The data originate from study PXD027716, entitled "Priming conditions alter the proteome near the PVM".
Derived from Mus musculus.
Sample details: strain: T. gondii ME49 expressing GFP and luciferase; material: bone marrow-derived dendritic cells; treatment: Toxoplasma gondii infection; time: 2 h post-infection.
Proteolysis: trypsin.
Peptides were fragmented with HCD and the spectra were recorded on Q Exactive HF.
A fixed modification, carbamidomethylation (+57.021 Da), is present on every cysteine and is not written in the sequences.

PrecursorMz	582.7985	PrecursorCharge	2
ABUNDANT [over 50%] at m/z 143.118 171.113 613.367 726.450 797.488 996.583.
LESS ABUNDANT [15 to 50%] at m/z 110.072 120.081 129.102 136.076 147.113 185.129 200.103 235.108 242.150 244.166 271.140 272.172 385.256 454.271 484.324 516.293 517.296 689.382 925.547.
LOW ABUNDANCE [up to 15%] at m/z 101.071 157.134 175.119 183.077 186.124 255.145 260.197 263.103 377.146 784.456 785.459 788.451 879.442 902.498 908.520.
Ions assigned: 147.11: y1 +K | 260.20: y2 +I | 689.38: y6 | 788.45: y7 +V | 902.50: y8 +N | 263.10: b2 +DF | 377.15: b3 +N | 129.10: y1-H2O | 235.11: a2 | 120.08: immonium F
First choice: DFNVSVNEIK
How sure: 99%
Alternative assignments: none
Modifications: none | Chemical formula: C51H81N13O18 | Theoretical neutral mass: 1163.5823 Da | Matched intensity: 19%